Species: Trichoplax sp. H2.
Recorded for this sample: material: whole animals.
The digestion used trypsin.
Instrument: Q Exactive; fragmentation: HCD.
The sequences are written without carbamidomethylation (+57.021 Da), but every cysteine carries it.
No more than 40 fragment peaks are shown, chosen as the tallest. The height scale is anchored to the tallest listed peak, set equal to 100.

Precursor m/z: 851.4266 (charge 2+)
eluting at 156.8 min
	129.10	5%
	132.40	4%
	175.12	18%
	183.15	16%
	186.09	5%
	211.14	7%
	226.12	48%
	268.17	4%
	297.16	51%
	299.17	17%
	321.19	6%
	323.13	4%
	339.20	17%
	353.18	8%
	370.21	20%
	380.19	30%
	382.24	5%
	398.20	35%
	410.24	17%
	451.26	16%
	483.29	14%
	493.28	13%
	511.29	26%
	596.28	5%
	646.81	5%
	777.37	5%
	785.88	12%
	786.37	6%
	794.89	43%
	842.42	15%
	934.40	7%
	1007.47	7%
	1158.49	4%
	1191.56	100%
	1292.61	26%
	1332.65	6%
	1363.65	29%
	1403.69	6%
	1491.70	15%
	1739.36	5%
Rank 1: IPQATPSPDTQDYIR (high)
Modified residues: none
Calculated mass: 1700.8370 Da
Precursor error: +1.0 ppm
Matched intensity: 81%
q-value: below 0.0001
Fragment assignments: [(175.12, "y1"), (451.26, "y3"), (1007.47, "y8"), (1191.56, "y10"), (596.28, "y10++"), (1292.61, "y11"), (646.81, "y11++"), (1363.65, "y12"), (1491.70, "y13"), (794.89, "y14++"), (211.14, "b2"), (339.20, "b3"), (410.24, "b4"), (511.29, "b5"), (785.88, "y14-H2O++"), (786.37, "y14-NH3++"), (321.19, "b3-H2O"), (493.28, "b5-H2O"), (183.15, "a2"), (382.24, "a4"), (483.29, "a5"), (842.42, "precursor-H2O++"), (226.12, "internal PQ"), (297.16, "internal PQA"), (398.20, "internal PQAT")]